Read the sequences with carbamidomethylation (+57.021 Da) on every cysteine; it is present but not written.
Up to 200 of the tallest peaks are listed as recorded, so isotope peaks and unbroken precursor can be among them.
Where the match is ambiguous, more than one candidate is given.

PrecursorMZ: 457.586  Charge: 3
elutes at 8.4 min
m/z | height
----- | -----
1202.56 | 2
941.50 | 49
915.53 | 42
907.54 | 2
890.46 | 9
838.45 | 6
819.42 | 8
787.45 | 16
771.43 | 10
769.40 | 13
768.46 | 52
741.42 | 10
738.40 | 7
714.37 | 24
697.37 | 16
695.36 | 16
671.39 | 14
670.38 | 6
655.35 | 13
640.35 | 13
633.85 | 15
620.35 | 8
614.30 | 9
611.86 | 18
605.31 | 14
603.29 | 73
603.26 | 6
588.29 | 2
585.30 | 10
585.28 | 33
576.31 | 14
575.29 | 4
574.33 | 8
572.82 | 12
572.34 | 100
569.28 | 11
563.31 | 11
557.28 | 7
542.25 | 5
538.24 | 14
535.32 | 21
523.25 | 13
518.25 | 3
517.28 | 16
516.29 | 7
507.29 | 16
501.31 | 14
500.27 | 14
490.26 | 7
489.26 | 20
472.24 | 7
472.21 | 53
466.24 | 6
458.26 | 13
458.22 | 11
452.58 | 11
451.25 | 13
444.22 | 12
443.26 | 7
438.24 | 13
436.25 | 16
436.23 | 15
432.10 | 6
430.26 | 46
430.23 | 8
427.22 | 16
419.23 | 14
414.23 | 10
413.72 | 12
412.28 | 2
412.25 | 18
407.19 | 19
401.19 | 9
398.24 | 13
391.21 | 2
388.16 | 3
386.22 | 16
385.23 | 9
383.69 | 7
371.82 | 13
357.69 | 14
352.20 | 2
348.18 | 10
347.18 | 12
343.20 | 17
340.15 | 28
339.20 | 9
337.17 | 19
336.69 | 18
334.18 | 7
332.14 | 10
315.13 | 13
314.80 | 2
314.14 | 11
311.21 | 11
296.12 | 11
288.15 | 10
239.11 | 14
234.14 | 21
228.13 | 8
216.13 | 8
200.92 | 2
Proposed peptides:
#1 NLHTHPVAAPVSK (prob. 0.90)
PTMs: none; Formula: C61H99N19O17; Backbone bonds with an ion: 7 of 12; Protein: Dolichyl-phosphate-mannose--protein mannosyltransferase 2 (PMT2, P31382); Neutral mass: 1369.736 Da; Stretches of unproven order: N1-L2, H3-T4, P6-V7, P10-V11, S12-K13
Fragment matches:
216.13,y2-H2O
228.13,b2
234.14,y2
334.18,int. HPV
339.20,int. PVAA
347.18,b3-H2O
352.20,int. LHT
391.21,b7-H2O++
412.25,y4-H2O
427.22,b8-NH3++
430.26,y4
466.24,b4
501.31,y5
535.32,int. PVAAPV
563.31,y11-H2O++
572.34,y6
585.28,b5-H2O
603.29,b5
620.35,y12-NH3++
768.46,y8
941.50,b9

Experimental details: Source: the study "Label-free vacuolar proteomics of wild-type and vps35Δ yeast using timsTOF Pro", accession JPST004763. Material from Saccharomyces cerevisiae was analysed. The sample: strain: BY4741; material: isolated vacuoles; genotype: wild type; time: stationary phase. Peptides were produced with trypsin as the protease. Run on timsTOF Pro.